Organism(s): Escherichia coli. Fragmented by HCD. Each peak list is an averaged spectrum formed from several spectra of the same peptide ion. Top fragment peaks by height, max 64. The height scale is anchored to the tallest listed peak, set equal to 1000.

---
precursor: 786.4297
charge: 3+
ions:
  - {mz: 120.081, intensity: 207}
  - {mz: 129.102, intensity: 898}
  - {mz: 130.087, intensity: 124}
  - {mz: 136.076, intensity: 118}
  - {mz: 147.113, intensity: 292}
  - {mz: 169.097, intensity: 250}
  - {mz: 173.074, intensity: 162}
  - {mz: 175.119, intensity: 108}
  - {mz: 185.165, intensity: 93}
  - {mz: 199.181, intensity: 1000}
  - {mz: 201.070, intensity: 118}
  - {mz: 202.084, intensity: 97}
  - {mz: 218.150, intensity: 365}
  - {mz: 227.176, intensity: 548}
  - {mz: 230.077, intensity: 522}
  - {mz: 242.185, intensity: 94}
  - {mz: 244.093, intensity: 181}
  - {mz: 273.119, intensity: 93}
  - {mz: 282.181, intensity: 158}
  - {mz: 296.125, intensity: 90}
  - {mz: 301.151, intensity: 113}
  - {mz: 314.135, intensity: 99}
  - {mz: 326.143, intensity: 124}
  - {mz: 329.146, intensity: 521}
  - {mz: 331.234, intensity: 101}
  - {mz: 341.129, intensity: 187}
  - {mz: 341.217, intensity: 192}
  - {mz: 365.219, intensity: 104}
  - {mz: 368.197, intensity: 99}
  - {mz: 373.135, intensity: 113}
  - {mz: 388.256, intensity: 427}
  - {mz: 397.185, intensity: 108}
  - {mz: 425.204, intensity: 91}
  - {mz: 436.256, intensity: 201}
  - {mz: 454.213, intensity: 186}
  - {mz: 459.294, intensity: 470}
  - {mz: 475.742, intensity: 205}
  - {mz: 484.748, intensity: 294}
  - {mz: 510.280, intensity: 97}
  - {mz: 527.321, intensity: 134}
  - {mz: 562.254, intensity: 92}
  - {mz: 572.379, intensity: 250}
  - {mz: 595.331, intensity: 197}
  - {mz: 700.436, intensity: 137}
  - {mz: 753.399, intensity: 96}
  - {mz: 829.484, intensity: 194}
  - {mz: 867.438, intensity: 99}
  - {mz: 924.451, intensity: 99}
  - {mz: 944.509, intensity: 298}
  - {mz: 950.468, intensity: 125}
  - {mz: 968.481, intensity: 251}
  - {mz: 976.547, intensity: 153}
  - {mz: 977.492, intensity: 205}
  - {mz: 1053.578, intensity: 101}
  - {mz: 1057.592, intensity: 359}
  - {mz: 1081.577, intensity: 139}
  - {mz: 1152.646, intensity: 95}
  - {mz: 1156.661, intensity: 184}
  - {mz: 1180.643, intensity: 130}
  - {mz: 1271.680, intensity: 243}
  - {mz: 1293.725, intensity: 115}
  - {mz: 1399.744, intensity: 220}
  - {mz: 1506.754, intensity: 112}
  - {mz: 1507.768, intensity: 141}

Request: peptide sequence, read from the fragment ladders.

The precursor at m/z 786.4297 with charge 3+ has a neutral mass of 2356.267 Da.

y ions: C-terminus first, starting mass water plus a proton (19.018):
y1 147.113: +128.095 = K
y2 218.150: +71.037 = A
y3 331.234: +113.084 = L/I
y4 388.256: +57.022 = G
y5 459.294: +71.038 = A
y6 572.379: +113.085 = L/I
y7 700.436: +128.057 = Q
y8 829.484: +129.048 = E
y9 944.509: +115.025 = D
y10 1057.592: +113.083 = L/I
y11 1156.661: +99.069 = V
y12 1271.680: +115.019 = D
y13 1399.744: +128.064 = Q
Mass difference, last y ion to MH+: 957.53 = unidentified residues

Together the steps give <gap 957.53>QDVLDEQLAGLAK, with each open stretch written as its mass. Each L may be isoleucine.

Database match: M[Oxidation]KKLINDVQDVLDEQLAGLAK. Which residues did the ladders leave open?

957.53 Da is M[Oxidation]KKLINDV, whose residues add up to 957.532.
Total: 2356.267 Da calculated, 2356.267 Da from the precursor.

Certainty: almost certain
Labelled peaks: 129.102 y1-H2O+ | 130.087 y1-NH3+ | 147.113 y1+ | 218.150 y2+ | 329.146 internal-NDV | 331.234 y3+ | 341.217 internal-LIN | 373.135 internal-DEQ | 388.256 y4+ | 459.294 y5+ | 572.379 y6+ | 700.436 y7+ | 829.484 y8+ | 944.509 y9+ | 1057.592 y10+ | 1156.661 y11+ | 1271.680 y12+ | 1399.744 y13+